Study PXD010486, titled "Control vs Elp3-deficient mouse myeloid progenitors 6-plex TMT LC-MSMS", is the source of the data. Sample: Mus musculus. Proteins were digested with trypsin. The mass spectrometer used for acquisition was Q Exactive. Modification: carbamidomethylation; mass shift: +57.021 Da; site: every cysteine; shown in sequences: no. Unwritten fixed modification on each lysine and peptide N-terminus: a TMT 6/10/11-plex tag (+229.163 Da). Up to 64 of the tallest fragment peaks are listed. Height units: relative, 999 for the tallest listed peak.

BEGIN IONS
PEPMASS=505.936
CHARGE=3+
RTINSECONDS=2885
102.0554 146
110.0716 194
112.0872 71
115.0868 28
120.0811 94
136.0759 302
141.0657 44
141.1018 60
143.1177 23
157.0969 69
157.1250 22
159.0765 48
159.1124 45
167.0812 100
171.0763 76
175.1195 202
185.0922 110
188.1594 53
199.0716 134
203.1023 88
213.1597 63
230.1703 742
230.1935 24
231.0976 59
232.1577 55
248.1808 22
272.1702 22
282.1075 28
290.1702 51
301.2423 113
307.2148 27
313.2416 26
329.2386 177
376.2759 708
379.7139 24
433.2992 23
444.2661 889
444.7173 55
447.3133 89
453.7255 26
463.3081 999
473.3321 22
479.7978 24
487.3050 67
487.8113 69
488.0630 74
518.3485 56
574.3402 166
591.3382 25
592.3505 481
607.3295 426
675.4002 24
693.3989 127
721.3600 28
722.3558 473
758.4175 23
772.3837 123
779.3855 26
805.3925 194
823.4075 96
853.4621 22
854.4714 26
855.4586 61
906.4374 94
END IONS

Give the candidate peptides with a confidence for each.
1. VN[Deamidated]YDTTESK: very strong

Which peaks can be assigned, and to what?
102.0554 -> immonium E, 136.0759 -> immonium Y, 185.0922 -> int TT-H2O, 203.1023 -> int TT, 230.1703 -> cleaved tag, 231.0976 -> int TE, 232.1577 -> y2(2+), 301.2423 -> a1, 329.2386 -> b1, 376.2759 -> y1, 444.2661 -> b2, 463.3081 -> y2, 574.3402 -> y3-H2O, 592.3505 -> y3, 607.3295 -> b3, 693.3989 -> y4, 722.3558 -> b4, 805.3925 -> b5-H2O, 823.4075 -> b5, 906.4374 -> b6-H2O

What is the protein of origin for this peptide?
U1 small nuclear ribonucleoprotein 70 kDa (Snrnp70, Q62376), residues 110 to 118.

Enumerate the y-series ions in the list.
y1, y2, y3 and y4.

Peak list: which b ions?
b1, b2, b3, b4 and b5.

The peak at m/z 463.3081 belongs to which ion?
The annotation at m/z 463.3081 is y2, which stands for the last 2 residues (SK), charge 1+.